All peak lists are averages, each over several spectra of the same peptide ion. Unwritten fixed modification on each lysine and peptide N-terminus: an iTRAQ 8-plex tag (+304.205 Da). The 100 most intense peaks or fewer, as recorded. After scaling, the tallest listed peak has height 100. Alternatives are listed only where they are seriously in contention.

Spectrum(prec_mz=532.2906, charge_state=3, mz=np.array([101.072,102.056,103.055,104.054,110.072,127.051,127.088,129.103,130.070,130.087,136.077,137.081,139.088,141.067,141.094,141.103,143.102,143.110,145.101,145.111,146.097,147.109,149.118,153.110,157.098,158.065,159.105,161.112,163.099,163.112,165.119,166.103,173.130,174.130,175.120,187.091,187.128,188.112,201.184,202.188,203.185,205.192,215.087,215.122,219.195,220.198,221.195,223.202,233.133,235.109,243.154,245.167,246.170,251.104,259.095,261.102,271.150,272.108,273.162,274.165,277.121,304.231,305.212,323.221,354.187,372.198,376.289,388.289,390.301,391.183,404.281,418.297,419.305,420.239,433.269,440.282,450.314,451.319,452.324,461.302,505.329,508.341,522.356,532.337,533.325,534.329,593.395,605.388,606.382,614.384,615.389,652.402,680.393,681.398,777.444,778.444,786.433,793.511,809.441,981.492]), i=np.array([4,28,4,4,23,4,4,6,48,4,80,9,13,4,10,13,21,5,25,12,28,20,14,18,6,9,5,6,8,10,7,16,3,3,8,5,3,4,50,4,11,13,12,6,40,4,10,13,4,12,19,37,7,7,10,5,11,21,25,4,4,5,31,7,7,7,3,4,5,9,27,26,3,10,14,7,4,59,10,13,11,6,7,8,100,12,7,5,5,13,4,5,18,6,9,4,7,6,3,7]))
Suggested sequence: IDFEGDYK
Estimated confidence: 99%
Elemental formula: C59[13C]14H111N15[15N]2O22
Bond coverage: 5 of 7
Marked peaks:
102.06: immonium E
136.08: immonium Y
137.08: immonium Y iso1
305.21: intact tag
390.30: a1
418.30: b1
419.31: b1 iso1
451.32: y1
452.32: y1 iso1
505.33: a2
614.38: y2
615.39: y2 iso1
652.40: a3
680.39: b3
681.40: b3 iso1
786.43: y4
809.44: b4
981.49: b6

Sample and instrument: Sampled organism(s): Escherichia coli. Method used for fragmentation: HCD.